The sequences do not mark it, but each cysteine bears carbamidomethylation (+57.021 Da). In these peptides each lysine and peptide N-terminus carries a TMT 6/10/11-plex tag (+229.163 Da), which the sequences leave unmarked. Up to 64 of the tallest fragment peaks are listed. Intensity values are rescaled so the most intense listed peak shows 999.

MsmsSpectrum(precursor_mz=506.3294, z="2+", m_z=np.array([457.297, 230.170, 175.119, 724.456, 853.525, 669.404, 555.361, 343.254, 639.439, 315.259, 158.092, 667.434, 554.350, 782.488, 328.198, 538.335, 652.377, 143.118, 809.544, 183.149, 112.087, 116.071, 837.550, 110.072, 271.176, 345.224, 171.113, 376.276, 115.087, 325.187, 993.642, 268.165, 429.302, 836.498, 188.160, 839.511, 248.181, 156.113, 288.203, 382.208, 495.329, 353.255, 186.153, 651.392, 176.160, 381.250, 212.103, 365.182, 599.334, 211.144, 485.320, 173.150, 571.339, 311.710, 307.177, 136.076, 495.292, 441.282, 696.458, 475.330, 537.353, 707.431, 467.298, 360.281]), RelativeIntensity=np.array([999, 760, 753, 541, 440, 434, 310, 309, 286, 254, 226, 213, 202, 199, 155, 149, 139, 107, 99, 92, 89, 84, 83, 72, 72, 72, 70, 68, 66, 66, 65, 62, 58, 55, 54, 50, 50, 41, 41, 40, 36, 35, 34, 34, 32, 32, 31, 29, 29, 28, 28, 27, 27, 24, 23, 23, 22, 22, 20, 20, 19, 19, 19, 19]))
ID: INPIGLR - almost certain
PTMs: only the fixed ones
Chemical formula: C43[13C]4H83N12[15N]O11
Monoisotopic mass: 1010.6440 Da
Matched intensity: 78%
Bond coverage: 6 of 6
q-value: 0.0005
Protein match: Small ribosomal subunit protein uS3 (rpsC, P66552)
Species: Staphylococcus aureus
Neutral mass: 1010.644 Da
Fragment annotation: 112.09 [immonium R-NH3] | 143.12 [int(IG-CO)] | 158.09 [y1-NH3] | 171.11 [int(IG)] | 175.12 [y1] | 183.15 [int(PI-CO)] | 211.14 [int(PI)] | 212.10 [int(NP)] | 230.17 [whole tag] | 268.17 [int(PIG)] | 271.18 [y2-NH3] | 288.20 [y2] | 315.26 [a1] | 325.19 [int(NPI)] | 328.20 [y3-NH3] | 343.25 [b1] | 345.22 [y3] | 381.25 [int(PIGL)] | 382.21 [int(NPIG)] | 429.30 [a2] | 441.28 [y4-NH3] | 457.30 [b2] | 538.34 [y5-NH3] | 554.35 [b3] | 555.36 [y5] | 639.44 [a4] | 652.38 [y6-NH3] | 667.43 [b4] | 669.40 [y6] | 696.46 [a5] | 707.43 [b5-NH3] | 724.46 [b5]

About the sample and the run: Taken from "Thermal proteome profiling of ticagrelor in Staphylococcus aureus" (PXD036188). Species sampled: Staphylococcus aureus. The sample: tmt mix: ticagrelor doses and temperatures (2D thermal proteome profiling). The proteins had been digested by trypsin. Measurements were performed with Q Exactive as the instrument.